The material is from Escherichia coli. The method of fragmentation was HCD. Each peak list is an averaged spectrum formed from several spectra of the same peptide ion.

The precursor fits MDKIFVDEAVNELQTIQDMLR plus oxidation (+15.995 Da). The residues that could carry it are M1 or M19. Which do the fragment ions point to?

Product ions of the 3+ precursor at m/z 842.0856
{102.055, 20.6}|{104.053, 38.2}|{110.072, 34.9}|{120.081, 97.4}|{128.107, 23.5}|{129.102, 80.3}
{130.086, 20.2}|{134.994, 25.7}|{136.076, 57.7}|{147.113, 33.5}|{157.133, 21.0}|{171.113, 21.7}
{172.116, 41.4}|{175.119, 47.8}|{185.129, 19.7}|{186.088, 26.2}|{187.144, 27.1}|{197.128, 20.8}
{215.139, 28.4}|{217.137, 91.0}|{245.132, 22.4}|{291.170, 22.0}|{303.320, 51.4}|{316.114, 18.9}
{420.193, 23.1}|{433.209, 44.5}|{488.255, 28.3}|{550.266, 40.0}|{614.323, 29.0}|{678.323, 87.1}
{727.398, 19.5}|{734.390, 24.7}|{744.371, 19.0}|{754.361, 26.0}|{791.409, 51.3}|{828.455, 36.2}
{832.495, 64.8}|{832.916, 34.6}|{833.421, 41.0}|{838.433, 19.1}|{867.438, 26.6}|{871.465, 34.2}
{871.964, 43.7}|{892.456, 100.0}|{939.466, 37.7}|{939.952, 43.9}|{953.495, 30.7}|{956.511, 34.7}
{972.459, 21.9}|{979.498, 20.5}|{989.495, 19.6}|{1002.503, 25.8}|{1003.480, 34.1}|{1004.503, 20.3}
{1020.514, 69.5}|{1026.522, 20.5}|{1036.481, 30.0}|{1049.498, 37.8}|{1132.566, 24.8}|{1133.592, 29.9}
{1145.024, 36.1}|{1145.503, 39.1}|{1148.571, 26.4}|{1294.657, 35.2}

Site assignment: M19 (MDKIFVDEAVNELQTIQDM[Oxidation]LR). Ion(s) y5 at 678.323, y7 at 892.456 and y8 at 1020.514: match for M19, no match for M1.

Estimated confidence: near certain
Identified fragments: 102.055 imm. E, 104.053 imm. M, 120.081 imm. F, 175.119 y1, 316.114 internal DEA, 488.255 b4, 550.266 y4, 614.323 y5-CH4SO, 678.323 y5, 734.390 b6, 791.409 y6, 828.455 y7-CH4SO, 892.456 y7, 956.511 y8-CH4SO, 1002.503 y8-H2O, 1003.480 y8-NH3, 1020.514 y8, 1049.498 b9, 1133.592 y9, 1148.571 b10